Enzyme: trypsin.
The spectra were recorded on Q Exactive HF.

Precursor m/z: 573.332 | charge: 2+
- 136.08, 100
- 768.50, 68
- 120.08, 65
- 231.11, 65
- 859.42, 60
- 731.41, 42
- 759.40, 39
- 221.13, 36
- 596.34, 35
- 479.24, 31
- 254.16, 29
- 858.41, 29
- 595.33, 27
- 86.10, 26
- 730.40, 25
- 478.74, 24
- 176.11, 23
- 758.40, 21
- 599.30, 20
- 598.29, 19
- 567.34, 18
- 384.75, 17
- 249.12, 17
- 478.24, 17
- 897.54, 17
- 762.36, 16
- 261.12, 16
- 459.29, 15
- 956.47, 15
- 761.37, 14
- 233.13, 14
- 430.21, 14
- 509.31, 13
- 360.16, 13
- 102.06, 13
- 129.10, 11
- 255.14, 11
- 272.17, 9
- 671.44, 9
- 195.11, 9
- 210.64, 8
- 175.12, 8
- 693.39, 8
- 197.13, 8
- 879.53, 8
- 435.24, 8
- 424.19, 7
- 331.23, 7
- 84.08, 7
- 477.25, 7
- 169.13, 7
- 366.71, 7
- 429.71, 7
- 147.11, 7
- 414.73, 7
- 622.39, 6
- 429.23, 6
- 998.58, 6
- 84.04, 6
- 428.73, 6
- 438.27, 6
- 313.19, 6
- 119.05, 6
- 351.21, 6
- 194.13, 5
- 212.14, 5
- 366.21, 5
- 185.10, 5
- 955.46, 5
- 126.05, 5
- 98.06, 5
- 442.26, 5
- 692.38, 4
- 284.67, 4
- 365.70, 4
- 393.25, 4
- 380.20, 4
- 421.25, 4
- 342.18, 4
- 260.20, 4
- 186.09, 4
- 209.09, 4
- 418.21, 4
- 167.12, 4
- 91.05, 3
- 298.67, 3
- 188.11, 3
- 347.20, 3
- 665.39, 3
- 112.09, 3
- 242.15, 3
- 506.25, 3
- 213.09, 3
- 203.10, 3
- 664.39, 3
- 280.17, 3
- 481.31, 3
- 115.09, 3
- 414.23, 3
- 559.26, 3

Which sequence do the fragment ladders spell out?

Neutral mass 1144.649 Da (precursor m/z 573.332, 2+).

Series: y; read from: C-terminus; start: water plus a proton (19.018):
y1 147.11: +128.09 = K
y2 260.20: +113.09 = L/I
y3 331.23: +71.03 = A
y4 459.29: +128.06 = Q
y6 671.44: +212.15 = maybe L/I + V; order not shown
y7 768.50: +97.06 = P
y8 897.54: +129.04 = E
y9 998.58: +101.04 = T
How far from the last y ion to MH+? 147.08 = F

Partial sequence: FTEP[212.15]QALK. L stands for leucine or isoleucine, which have the same mass.

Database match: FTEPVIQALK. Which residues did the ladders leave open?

VI accounts for the 212.15 gap (calc. 212.152).
Its calculated mass is 1144.649 Da, and the precursor gives 1144.649.

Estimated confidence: very high, 99%
Fragment annotation: 768.50 -> y7, 120.08 -> imm(F), 231.11 -> b2-H2O, 221.13 -> a2, 86.10 -> imm(L/I), 384.75 -> y7^2+, 249.12 -> b2, 897.54 -> y8, 459.29 -> y4, 509.31 -> internal PVIQA, 360.16 -> b3-H2O, 102.06 -> imm(E), 129.10 -> y1-H2O, 671.44 -> y6, 879.53 -> y8-H2O, 331.23 -> y3, 84.08 -> imm(K-NH3), 147.11 -> y1, 622.39 -> internal PVIQAL, 998.58 -> y9, 84.04 -> imm(E-H2O), 438.27 -> internal PVIQ, 313.19 -> internal IQA, 442.26 -> y4-NH3, 260.20 -> y2